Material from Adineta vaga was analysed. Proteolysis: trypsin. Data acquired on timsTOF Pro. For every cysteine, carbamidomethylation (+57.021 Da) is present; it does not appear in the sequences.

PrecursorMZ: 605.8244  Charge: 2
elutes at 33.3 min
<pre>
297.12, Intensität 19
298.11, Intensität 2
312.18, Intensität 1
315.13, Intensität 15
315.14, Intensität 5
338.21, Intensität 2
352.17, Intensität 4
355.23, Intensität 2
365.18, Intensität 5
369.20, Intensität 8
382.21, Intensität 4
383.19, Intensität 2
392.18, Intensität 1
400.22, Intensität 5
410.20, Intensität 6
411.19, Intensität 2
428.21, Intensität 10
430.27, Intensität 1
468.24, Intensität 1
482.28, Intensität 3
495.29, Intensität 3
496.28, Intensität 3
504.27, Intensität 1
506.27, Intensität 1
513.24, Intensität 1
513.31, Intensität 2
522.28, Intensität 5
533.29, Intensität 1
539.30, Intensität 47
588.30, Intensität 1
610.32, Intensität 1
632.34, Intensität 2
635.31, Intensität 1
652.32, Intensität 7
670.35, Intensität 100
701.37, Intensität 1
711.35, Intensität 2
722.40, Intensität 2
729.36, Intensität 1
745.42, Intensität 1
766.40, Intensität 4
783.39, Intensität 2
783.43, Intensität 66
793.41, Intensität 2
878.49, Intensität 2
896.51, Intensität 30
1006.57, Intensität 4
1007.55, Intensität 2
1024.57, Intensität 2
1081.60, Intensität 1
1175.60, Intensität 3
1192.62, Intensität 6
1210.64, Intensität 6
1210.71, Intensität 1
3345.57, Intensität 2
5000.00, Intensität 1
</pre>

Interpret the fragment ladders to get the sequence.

The precursor at m/z 605.8244, charge 2+, has a neutral mass of 1209.634 Da.

y series, C-terminal residue first, counted from water plus a proton (19.018):
y2 312.18: +293.16 = maybe H + R; order not shown
y3 369.20: +57.02 = G
y4 482.28: +113.08 = L/I
y5 539.30: +57.02 = G
y6 670.35: +131.05 = M
y7 783.43: +113.08 = L/I
y8 896.51: +113.08 = L/I
y9 1024.57: +128.06 = Q
y10 1081.60: +57.03 = G
Step from the final y ion to the whole peptide (MH+): 129.04 = E

b-ion series, N-terminus onward, starting at 1.007 (a proton):
b? 315.13: +314.12 = maybe Q + W; order not shown
b? 428.21: +113.08 = L/I
b? 729.36: +301.15 = unidentified residues

These steps get as far as EGQLLMGLG<gap 293.16>, leaving the gaps open. Leu and Ile weigh the same, so both are written L.

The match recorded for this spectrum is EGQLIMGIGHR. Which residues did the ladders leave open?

293.16: HR, 293.160 by calculation
The peptide's calculated mass is 1209.629 Da.

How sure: 0.99
Marked peaks: {"312.18": "y2", "369.20": "y3", "482.28": "y4", "539.30": "y5", "670.35": "y6", "783.43": "y7", "896.51": "y8", "1024.57": "y9", "1081.60": "y10", "315.13": "b3", "428.21": "b4", "729.36": "b7", "352.17": "y3-NH3", "522.28": "y5-NH3", "766.40": "y7-NH3", "1007.55": "y9-NH3", "297.12": "b3-H2O", "410.20": "b4-H2O", "411.19": "b4-NH3", "711.35": "b7-H2O", "400.22": "a4", "701.37": "a7", "1210.64": "prec", "355.23": "int. QLI"}